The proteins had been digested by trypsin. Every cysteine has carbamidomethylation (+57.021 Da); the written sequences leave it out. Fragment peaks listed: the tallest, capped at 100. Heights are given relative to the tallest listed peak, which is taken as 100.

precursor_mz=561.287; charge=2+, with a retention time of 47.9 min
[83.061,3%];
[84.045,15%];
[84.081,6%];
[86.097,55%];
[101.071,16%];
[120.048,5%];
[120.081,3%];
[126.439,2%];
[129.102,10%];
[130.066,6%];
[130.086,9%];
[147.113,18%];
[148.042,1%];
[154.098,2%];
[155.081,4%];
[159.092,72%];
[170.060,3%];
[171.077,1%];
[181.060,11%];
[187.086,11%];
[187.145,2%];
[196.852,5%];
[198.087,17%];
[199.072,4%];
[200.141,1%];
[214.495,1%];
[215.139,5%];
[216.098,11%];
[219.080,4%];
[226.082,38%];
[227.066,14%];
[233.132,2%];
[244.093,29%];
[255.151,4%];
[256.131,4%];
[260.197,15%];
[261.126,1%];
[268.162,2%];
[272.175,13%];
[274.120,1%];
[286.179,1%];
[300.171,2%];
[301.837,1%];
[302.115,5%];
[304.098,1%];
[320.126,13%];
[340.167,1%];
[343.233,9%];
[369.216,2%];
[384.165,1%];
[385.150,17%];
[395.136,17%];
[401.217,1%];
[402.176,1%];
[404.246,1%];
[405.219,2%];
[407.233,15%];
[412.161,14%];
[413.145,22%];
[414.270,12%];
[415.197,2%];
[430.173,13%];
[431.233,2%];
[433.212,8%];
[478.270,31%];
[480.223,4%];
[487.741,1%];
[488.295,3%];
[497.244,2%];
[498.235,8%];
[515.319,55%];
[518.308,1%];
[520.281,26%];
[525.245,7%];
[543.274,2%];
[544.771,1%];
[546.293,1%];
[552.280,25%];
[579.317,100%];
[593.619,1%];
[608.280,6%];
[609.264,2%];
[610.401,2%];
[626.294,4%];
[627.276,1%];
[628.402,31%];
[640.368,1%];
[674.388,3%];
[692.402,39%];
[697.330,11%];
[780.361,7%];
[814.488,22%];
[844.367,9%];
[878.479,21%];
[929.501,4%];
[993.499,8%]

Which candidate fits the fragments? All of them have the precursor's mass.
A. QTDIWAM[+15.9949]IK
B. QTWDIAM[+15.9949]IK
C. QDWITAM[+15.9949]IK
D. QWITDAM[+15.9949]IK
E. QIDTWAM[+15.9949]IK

Answer: C, QDWITAM[+15.9949]IK. Matched b and y ions stand at 5 for A, 5 for B, 10 for C, 5 for D and 5 for E.

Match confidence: firm, 99%
Fragment annotation:
ion	m/z
imm(Q-NH3)	84.05
imm(K-NH3)	84.08
imm(L/I)	86.10
a1	101.07
y1-H2O	129.10
y1-NH3	130.09
y1	147.11
imm(W)	159.09
IT-CO internal	187.15
IT internal	215.14
a2	216.10
AM[+15.9949] internal	219.08
b2-H2O	226.08
b2-NH3	227.07
M[+15.9949]I-CO internal	233.13
b2	244.09
y2	260.20
M[+15.9949]I internal	261.13
WI-CO internal	272.18
DW-CO internal	274.12
ITA internal	286.18
WI internal	300.17
DW internal	302.12
TAM[+15.9949] internal	320.13
y3-CH4SO	343.23
WIT internal	401.22
a3	402.18
y3	407.23
b3-H2O	412.16
b3-NH3	413.15
y4-CH4SO	414.27
DWI internal	415.20
b3	430.17
y7-NH3^2	431.23
ITAM[+15.9949] internal	433.21
y4	478.27
y5-CH4SO	515.32
b4-H2O	525.25
parent-H2O^2	552.28
y5	579.32
b5-H2O	626.29
b5-NH3	627.28
y6-CH4SO	628.40
y6-H2O	674.39
y6	692.40
b6-H2O	697.33
y7-CH4SO	814.49
b7-H2O	844.37
y7	878.48
y8	993.50